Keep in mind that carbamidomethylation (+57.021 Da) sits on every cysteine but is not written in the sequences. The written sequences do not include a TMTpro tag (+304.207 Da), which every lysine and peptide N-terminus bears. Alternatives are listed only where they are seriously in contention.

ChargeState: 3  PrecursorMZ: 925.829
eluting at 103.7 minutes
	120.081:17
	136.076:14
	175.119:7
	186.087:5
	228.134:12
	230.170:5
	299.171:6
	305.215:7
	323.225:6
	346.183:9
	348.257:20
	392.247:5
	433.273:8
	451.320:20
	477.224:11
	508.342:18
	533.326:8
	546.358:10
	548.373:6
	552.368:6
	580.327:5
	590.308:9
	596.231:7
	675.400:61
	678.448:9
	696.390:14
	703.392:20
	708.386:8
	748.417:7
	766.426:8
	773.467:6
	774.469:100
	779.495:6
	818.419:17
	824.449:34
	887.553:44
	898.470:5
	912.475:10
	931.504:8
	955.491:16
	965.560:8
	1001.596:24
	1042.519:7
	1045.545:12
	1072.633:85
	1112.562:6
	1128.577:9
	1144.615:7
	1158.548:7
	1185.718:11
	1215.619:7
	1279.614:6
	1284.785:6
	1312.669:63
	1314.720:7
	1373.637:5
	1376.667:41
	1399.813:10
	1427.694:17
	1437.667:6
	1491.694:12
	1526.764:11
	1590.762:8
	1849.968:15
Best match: QLEVINAIVDPSM(ox)NLDLLMGNR, almost certain
Modifications: oxidation on M13; Elemental formula: C113[13C]7H204N30[15N]2O38S2; Matched intensity: 67%; Measured neutral mass: 2774.465 Da; Residues the ladder does not order: S12-M13, G20-N21
Assigned peaks: 175.119: y1; 346.183: y3; 477.224: y4; 590.308: y5; 703.392: y6; 818.419: y7; 931.504: y8; 1045.545: y9; 1279.614: y11; 1376.667: y12; 1491.694: y13; 1590.762: y14; 433.273: b1; 546.358: b2; 675.400: b3; 774.469: b4; 887.553: b5; 1001.596: b6; 1072.633: b7; 1185.718: b8; 1284.785: b9; 1399.813: b10; 1128.577: y10-CH4SO; 1215.619: y11-CH4SO; 1312.669: y12-CH4SO; 1427.694: y13-CH4SO; 1526.764: y14-CH4SO; 186.087: internal-NA; 228.134: internal-IN; 299.171: internal-INA; 305.215: cleaved tag

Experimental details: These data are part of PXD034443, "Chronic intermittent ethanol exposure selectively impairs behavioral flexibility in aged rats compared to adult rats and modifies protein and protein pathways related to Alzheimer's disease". The sample was obtained from Rattus norvegicus. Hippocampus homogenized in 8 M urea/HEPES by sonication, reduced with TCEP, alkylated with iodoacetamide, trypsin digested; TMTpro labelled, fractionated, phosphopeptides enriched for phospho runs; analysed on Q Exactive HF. Experimental condition: material: hippocampus; time: aged (70 weeks old at start); tmt mix: ethanol gavage and water gavage rats; fraction: 8. Proteins were subjected to digestion with trypsin. Spectra from Q Exactive HF.